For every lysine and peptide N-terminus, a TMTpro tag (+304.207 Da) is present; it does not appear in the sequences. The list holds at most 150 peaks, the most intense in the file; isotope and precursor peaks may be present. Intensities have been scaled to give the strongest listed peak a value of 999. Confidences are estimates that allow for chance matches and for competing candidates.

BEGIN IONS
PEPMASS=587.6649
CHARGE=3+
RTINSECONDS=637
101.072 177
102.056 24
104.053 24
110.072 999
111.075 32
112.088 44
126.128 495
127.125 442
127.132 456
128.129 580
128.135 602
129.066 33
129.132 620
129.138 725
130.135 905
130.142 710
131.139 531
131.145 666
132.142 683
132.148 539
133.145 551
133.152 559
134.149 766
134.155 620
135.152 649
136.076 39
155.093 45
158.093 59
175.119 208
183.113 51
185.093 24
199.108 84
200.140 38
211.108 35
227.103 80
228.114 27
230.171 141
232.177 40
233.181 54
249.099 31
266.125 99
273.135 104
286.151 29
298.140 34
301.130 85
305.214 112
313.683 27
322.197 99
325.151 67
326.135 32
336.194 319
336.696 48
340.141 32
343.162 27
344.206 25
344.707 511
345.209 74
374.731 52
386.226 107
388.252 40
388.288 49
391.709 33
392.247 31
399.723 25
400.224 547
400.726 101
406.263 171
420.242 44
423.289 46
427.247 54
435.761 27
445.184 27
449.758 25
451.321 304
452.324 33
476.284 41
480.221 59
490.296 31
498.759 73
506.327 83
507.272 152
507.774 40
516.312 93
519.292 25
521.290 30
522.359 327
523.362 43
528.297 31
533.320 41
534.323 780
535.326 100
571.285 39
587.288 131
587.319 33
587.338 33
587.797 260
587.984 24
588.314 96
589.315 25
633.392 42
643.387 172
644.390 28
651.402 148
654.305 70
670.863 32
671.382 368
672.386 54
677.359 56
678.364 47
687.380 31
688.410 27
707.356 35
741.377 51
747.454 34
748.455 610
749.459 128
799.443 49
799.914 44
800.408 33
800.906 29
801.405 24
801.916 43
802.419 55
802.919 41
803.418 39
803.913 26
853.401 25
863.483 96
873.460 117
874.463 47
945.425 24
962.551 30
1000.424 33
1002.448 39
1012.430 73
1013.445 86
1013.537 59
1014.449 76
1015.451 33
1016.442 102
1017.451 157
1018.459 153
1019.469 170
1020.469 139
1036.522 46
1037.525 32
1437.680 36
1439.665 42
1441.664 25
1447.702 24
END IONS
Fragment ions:
- Imm-Q, 101.072
- Imm-E, 102.056
- Imm-H, 110.072
- Imm-H isotope, 111.075
- reporter, 126.128
- reporter, 127.125
- reporter, 127.132
- reporter, 128.129
- reporter, 128.135
- reporter, 129.132
- reporter, 129.138
- reporter, 130.135
- reporter, 130.142
- reporter, 131.139
- reporter, 131.145
- reporter, 132.142
- reporter, 132.148
- reporter, 133.145
- reporter, 133.152
- reporter, 134.149
- reporter, 134.155
- reporter, 135.152
- int PE-CO, 199.108
- int PE, 227.103
- int QH, 266.125
- int PEA, 298.140
- cleaved tag, 305.214
- b3(2+), 336.194
- b3(2+) isotope, 336.696
- int QVD, 343.162
- y4(2+), 374.731
- b4-NH3(2+), 391.709
- b4(2+), 400.224
- b4(2+) isotope, 400.726
- b1, 406.263
- b5(2+), 449.758
- y1, 451.321
- y1 isotope, 452.324
- int HQVD, 480.221
- b6-NH3(2+), 498.759
- a2, 506.327
- b6(2+), 507.272
- b6(2+) isotope, 507.774
- b2-H2O, 516.312
- y2, 522.359
- y2 isotope, 523.362
- b2, 534.323
- b2 isotope, 535.326
- y3-H2O, 633.392
- a3, 643.387
- a3 isotope, 644.390
- y3, 651.402
- b3, 671.382
- b3 isotope, 672.386
- y4, 748.455
- y4 isotope, 749.459
- b4, 799.443
- y5, 863.483
- y6, 962.551
- b6, 1013.537
Proposed sequence: TQHQVDPEAK (confidence 99%)
Chemical formula: C64[13C]14H127N17[15N]4O24; Precursor error: +0.8 ppm; Explained intensity: 77%; Protein's organism: Mus musculus

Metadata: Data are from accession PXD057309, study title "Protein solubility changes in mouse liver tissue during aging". Organism(s): Mus musculus. Sample details: run type: fraction series; material: liver; fraction: 22. Proteins were proteolysed with trypsin. Tandem mass spectra were obtained on Orbitrap Exploris 480 by means of HCD fragmentation.